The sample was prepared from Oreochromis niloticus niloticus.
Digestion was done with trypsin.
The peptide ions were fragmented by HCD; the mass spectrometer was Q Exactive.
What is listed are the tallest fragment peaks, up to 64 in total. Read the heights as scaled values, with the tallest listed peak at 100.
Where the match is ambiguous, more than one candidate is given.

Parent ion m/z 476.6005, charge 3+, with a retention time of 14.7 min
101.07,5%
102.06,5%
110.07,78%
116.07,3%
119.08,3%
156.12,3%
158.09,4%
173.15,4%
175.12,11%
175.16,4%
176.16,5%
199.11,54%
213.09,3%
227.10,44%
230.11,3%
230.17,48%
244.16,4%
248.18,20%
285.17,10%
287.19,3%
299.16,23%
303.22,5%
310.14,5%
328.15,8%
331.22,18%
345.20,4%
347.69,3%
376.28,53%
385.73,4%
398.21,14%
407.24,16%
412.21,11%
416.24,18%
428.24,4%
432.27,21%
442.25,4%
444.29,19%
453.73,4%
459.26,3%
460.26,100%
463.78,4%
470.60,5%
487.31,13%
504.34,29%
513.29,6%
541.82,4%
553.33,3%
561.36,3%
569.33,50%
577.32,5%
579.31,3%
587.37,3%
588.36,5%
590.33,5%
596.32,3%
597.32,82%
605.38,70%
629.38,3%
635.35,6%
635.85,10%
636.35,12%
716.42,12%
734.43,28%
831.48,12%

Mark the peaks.
376.28  y(1)
504.34  y(2)
605.38  y(3)
734.43  y(4)
831.48  y(5)
416.24  y(5)²⁺
331.22  b(1)
460.26  b(2)
597.32  b(3)
299.16  b(3)²⁺
347.69  b(4)²⁺
412.21  b(5)²⁺
487.31  y(2)-NH3
244.16  y(2)-NH3²⁺
587.37  y(3)-H2O
588.36  y(3)-NH3
716.42  y(4)-H2O
407.24  y(5)-H2O²⁺
442.25  b(2)-H2O
579.31  b(3)-H2O
453.73  b(6)-H2O²⁺
303.22  a(1)
432.27  a(2)
569.33  a(3)
470.60  p-H2O³⁺
199.11  internal PE-CO
227.10  internal PE
230.11  internal TQ
310.14  internal PET-H2O
328.15  internal PET
101.07  imm. Q
102.06  imm. E
110.07  imm. H
230.17  intact tag

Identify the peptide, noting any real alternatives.
(tmt)-TEHPETQK(tmt)
Conf.: 99%